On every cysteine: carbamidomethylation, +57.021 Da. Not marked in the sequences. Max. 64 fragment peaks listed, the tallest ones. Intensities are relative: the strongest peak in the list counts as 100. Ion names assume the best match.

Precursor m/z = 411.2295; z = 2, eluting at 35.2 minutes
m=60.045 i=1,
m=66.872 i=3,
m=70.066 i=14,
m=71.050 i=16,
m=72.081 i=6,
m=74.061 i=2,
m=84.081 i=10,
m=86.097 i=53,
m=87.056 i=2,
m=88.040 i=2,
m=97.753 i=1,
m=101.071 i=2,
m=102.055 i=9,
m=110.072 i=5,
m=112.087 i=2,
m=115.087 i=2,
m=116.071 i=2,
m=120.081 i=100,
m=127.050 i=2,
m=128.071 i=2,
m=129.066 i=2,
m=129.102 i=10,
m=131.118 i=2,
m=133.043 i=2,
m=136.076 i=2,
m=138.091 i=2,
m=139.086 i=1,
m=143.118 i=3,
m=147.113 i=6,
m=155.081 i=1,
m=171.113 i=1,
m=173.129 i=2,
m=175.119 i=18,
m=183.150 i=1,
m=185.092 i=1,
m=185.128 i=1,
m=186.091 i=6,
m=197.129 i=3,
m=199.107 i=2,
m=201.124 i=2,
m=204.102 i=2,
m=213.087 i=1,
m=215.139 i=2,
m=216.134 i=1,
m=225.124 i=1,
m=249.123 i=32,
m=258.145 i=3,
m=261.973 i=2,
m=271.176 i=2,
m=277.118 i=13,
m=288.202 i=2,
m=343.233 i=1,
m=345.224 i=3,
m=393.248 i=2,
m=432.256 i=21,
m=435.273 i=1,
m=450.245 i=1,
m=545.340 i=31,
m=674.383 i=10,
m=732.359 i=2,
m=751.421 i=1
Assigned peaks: 60.045 = immonium S, 86.097 = immonium L/I, 102.055 = immonium E, 112.087 = immonium R-NH3, 120.081 = immonium F, 143.118 = int GI-CO, 171.113 = int GI, 173.129 = int IS-CO, 175.119 = y1, 201.124 = int IS, 249.123 = a2, 258.145 = int ISG, 271.176 = y2-NH3, 277.118 = b2, 288.202 = y2, 345.224 = y3, 432.256 = y4, 545.340 = y5, 674.383 = y6
Putative peptide: FEISGIR [0.95]
Elemental formula: C37H60N10O11; Calculated monoisotopic mass: 820.4443 Da; Error: +0.2 ppm; Explained intensity: 71%; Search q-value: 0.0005; Observed mass: 820.444 Da

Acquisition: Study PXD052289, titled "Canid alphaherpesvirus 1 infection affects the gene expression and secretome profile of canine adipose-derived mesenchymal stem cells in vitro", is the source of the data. Taxon: Canis lupus familiaris. Sample details: material: secretome (conditioned medium) of adipose-derived mesenchymal stem cells; medium: DMEM low glucose. Enzyme: trypsin. Note that the instrument was Q Exactive Plus.